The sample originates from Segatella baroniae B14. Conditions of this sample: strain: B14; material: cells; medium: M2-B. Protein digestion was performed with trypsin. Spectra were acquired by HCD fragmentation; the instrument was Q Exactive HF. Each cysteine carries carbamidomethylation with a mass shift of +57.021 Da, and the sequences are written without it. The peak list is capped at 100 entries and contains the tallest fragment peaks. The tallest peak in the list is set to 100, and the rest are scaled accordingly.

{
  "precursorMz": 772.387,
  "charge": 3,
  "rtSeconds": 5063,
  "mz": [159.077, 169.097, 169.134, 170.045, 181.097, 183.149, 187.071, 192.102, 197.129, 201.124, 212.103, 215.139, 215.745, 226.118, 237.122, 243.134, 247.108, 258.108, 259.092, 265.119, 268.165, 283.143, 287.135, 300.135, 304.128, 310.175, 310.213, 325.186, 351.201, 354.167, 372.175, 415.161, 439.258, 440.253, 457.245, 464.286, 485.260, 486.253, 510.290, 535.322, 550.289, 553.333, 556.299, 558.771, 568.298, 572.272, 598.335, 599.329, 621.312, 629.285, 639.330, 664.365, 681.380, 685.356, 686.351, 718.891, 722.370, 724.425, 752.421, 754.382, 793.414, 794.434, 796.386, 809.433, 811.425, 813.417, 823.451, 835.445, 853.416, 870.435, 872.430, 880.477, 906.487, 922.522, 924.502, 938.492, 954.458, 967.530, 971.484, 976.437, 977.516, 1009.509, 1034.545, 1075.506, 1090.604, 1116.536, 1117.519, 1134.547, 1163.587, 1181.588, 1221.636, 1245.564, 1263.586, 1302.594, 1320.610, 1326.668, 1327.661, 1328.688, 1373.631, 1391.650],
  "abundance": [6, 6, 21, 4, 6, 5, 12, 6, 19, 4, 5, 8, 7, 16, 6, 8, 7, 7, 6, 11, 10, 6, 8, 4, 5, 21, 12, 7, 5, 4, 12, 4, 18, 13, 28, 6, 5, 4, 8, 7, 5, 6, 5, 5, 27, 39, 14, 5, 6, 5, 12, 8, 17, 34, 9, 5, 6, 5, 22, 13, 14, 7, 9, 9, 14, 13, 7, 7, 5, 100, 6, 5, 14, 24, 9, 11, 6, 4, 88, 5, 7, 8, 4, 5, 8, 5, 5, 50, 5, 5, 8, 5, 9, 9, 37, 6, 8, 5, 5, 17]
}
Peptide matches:
  ATAPVLEELAGEYTGQIDFYK (confident)
Molecular formula: C106H159N23O35; Cleavages seen: 14 of 20; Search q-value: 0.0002; Protein match: Thioredoxin (trxA, D8DTT2); Protein positions: 98-118; Organism: Segatella baroniae; Neutral mass: 2314.139 Da; Residues the ladder does not order: A1-V5, Y20-K21
Ion assignments:
int TG	159.077
int AP	169.097
int PV-CO	169.134
int GE	187.071
int PV	197.129
int LE-CO	215.139
b3-H2O+	226.118
int YT-CO	237.122
int LE	243.134
int YT-H2O	247.108
int AGE	258.108
int EE	259.092
int YT	265.119
int APV	268.165
int TGQ	287.135
y2+	310.175
int PVL	310.213
int LEE-H2O	354.167
int LEE	372.175
int PVLE	439.258
b5+	440.253
y3+	457.245
int LEEL	485.260
b6-H2O+	535.322
b6+	553.333
y9-H2O++	558.771
int PVLEE	568.298
y4+	572.272
b7-H2O+	664.365
int PVLEEL	681.380
y5+	685.356
b8-H2O+	793.414
y6-NH3+	796.386
b8+	811.425
y6+	813.417
y7-NH3+	853.416
y7+	870.435
b9-H2O+	906.487
b9+	924.502
y8-NH3+	954.458
y8+	971.484
b11-H2O+	1034.545
y9-H2O+	1116.536
y9-NH3+	1117.519
y9+	1134.547
b12-H2O+	1163.587
y10-H2O+	1245.564
y10+	1263.586
y11-H2O+	1302.594
y11+	1320.610
b13-H2O+	1326.668
b13-H2O+ isotope	1327.661
y12-H2O+	1373.631
y12+	1391.650